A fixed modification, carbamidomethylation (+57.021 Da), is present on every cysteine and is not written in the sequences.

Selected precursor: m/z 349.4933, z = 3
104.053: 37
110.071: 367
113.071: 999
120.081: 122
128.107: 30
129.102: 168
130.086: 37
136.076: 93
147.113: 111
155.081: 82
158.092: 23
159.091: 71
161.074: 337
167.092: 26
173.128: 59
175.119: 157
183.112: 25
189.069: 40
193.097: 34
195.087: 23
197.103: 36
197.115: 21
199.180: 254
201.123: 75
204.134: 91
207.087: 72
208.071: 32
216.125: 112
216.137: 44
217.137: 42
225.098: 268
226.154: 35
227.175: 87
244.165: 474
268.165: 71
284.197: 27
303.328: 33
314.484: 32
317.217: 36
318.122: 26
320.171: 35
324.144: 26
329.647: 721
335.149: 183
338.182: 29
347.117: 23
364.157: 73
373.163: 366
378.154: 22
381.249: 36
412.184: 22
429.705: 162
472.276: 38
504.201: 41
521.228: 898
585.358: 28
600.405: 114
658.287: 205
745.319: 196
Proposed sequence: GMLSHWCR
Assignment confidence: firm, 99%
PTMs: only the fixed ones
Elemental formula: C44H67N15O11S2
Intensity explained: 57%
Bond coverage: 6 of 7
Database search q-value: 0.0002
Protein: Quinone-reactive Ni/Fe-hydrogenase large chain (NAMH_0575, B9L8N3)
Protein positions: 486-493
Order not fixed by the main ion series: G1-M2
Interpreted peaks: imm(M) 104.05, imm(H) 110.07, y(1)-NH3 158.09, imm(W) 159.09, a(2) 161.07, int(LS-CO) 173.13, y(1) 175.12, int(LS-H2O) 183.11, b(2) 189.07, int(SH-CO) 197.10, int(LS) 201.12, int(SH-H2O) 207.09, int(SH) 225.10, y(2)-NH3 318.12, int(LSH-H2O) 320.17, int(HW) 324.14, y(4)(2+) 329.65, y(2) 335.15, int(LSH) 338.18, int(WC) 347.12, y(5)-H2O(2+) 364.16, y(5)(2+) 373.16, y(6)(2+) 429.71, y(3)-NH3 504.20, y(3) 521.23, y(4) 658.29, y(5) 745.32

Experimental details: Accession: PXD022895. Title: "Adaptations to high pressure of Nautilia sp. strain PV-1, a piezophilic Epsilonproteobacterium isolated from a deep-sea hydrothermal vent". Source species: Nautilia sp. PV-1. Proteins were cut into peptides with trypsin. Acquisition was done on Q Exactive HF.